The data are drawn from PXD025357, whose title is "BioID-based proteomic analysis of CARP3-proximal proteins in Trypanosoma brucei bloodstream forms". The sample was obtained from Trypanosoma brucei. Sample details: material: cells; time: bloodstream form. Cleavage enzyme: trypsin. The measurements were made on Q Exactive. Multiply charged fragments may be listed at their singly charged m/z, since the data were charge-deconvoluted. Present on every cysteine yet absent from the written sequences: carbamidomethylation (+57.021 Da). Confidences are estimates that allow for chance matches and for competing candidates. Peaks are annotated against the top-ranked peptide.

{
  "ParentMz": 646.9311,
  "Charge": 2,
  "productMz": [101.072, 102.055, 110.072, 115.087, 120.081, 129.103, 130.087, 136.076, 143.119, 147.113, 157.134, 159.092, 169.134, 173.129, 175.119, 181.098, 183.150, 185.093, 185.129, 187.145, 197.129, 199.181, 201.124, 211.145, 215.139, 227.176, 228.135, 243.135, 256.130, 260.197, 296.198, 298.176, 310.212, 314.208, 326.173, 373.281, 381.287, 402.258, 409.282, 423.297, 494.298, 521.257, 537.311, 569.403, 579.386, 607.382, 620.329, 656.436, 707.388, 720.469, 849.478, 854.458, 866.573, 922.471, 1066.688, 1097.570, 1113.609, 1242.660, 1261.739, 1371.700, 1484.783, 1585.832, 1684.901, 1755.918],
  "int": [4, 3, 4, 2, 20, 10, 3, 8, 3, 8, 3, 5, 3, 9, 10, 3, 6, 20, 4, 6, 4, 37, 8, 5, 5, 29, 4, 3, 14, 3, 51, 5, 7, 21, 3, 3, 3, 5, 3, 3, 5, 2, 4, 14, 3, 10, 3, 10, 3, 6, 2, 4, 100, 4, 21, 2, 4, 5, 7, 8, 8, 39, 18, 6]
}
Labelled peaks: 129.103 [y1-H2O] | 130.087 [y1-NH3] | 147.113 [y1] | 169.134 [internal PV-CO] | 173.129 [internal LS-CO] | 183.150 [internal IP-CO] | 185.093 [internal SP] | 197.129 [internal PV] | 199.181 [a2] | 201.124 [internal LS] | 211.145 [internal IP] | 227.176 [b2] | 260.197 [y2] | 296.198 [b3-H2O] | 298.176 [internal SIP] | 310.212 [internal PVL] | 314.208 [b3] | 373.281 [y3] | 409.282 [b4-H2O] | 423.297 [internal PVLL] | 494.298 [internal PLSPV] | 569.403 [y5] | 607.382 [internal PLSPVL] | 656.436 [y6] | 866.573 [y8] | 1066.688 [y10]
Matches:
  ILSIPLSPVLLK, 0.99
Modifications: none | Mass error: -0.2 ppm | Intensity explained: 62% | Protein match: HECT-type E3 ubiquitin transferase (Tb11.01.5930, Q382A4) | Residues: 1345-1356 | Taxon: Trypanosoma brucei | Measured neutral mass: 1291.848 Da